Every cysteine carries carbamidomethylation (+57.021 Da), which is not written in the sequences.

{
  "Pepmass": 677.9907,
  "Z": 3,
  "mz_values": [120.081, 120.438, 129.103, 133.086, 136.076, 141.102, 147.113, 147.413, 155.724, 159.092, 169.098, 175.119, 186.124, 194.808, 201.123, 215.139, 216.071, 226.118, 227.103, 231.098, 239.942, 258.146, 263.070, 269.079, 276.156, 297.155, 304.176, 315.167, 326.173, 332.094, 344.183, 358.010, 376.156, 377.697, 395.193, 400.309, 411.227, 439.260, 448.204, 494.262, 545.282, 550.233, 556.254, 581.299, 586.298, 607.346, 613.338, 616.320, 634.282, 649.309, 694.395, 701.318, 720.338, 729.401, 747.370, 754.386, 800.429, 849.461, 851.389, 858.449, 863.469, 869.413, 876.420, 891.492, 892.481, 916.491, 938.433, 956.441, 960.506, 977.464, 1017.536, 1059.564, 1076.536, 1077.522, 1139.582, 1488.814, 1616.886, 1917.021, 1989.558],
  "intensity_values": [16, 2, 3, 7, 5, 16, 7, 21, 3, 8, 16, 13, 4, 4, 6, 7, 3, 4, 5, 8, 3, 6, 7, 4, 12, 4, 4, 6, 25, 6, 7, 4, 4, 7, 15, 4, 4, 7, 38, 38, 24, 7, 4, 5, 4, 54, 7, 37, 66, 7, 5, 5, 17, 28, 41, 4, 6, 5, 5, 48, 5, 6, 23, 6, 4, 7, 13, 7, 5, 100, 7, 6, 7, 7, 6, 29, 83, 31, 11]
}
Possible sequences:
1. PAPEVIM[Oxidation]DSVTELWGDEK | 0.99
PTMs: oxidation on M7; Formula: C89H138N20O32S; Calculated monoisotopic mass: 2030.9507 Da; Mass error: -0.2 ppm; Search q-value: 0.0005; Protein's organism: Trichoplusia ni; Precursor neutral mass: 2030.950 Da
Fragment annotation: y1-H2O+ = 129.103; a2+ = 141.102; y1+ = 147.113; imm. W = 159.092; b2+ = 169.098; int(VT) = 201.123; int(PE) = 227.103; int(TE) = 231.098; y2-H2O+ = 258.146; int(M[Oxidation]D) = 263.070; y2+ = 276.156; int(PEV) = 326.173; int(TEL) = 344.183; int(IM[Oxidation]D) = 376.156; b4+ = 395.193; int(PEVI) = 439.260; y4+ = 448.204; b5+ = 494.262; b6+ = 607.346; y5+ = 634.282; int(PEVIM[Oxidation]D) = 701.318; y6+ = 747.370; b7+ = 754.386; b8+ = 869.413; y7+ = 876.420; b9-H2O+ = 938.433; b9+ = 956.441; y8+ = 977.464; y9+ = 1076.536

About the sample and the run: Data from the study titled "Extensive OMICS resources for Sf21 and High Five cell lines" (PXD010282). Species in the dataset: Spodoptera frugiperda and Trichoplusia ni. Experimental condition: strain: High Five; material: cells; extract: tryptic peptides, high pH reversed-phase prefractionated; method: MaxQuant Andromeda peak list, HCD FTMS. The enzyme used for digestion was trypsin. Peaks come from MaxQuant's processed lists, in which most multiply charged fragments are given as 1+.